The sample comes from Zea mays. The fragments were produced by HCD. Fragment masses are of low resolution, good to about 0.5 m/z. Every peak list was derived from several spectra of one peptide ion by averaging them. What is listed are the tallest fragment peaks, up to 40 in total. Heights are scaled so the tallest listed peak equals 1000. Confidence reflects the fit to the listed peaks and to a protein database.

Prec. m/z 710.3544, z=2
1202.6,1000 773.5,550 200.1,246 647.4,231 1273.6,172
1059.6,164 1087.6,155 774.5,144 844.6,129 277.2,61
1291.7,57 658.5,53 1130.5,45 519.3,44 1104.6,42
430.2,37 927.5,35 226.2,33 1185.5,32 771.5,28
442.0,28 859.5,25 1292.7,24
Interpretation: YIRPQDAGWDAK
Probability: 0.99
Modifications: none | Monoisotopic mass: 1418.6943 Da | Stretches of unproven order: Y1-I2, R3-Q5
Assigned peaks: 519.3 [y4]; 647.4 [y6 +AG]; 277.2 [b2 +YI]; 658.5 [b5 +RPQ]; 773.5 [b6 +D]; 844.6 [b7 +A]; 1087.6 [b9 +GW]; 1202.6 [b10 +D]; 1273.6 [b11 +A]; 200.1 [y2-18]; 1185.5 [b10-17]; 1059.6 [a9]; 774.5 [b6 13C]